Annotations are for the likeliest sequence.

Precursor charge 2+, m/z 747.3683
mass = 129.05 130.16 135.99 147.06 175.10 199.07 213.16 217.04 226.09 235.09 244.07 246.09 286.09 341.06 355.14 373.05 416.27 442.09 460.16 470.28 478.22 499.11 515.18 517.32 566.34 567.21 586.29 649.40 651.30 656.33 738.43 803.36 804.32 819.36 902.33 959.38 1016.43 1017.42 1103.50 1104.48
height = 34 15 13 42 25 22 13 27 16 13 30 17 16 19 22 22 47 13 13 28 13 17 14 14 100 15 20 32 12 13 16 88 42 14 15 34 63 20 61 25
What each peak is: 129.05 (y1-H2O) | 147.06 (y1) | 175.10 (b2) | 244.07 (b3-H2O) | 246.09 (y2) | 373.05 (b4-H2O) | 416.27 (y4) | 460.16 (b5-H2O) | 478.22 (b5) | 515.18 (y5) | 586.29 (y6) | 651.30 (y14-H2O^2+) | 738.43 (p-H2O^2+) | 803.36 (y8) | 804.32 (y8 isotope) | 902.33 (y9) | 959.38 (y10) | 1016.43 (y11) | 1017.42 (y11 isotope) | 1103.50 (y12) | 1104.48 (y12 isotope)
Proposed sequence: SSSESGGVGC(+57.02)AVGLVK - 99%
Modifications: carbamidomethylation on C10
Molecular formula: C60H104N18O24S
Monoisotopic mass: 1492.7192 Da
Mass error: +1.9 ppm
Explained intensity: 61%
Bonds covered: 11 of 15

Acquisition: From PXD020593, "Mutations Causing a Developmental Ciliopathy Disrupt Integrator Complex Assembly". Species listed for the study: Drosophila melanogaster and Homo sapiens. Proteolysis was carried out with trypsin. Recorded on Orbitrap Fusion. The fragment scans are low resolution (about ±0.5 m/z).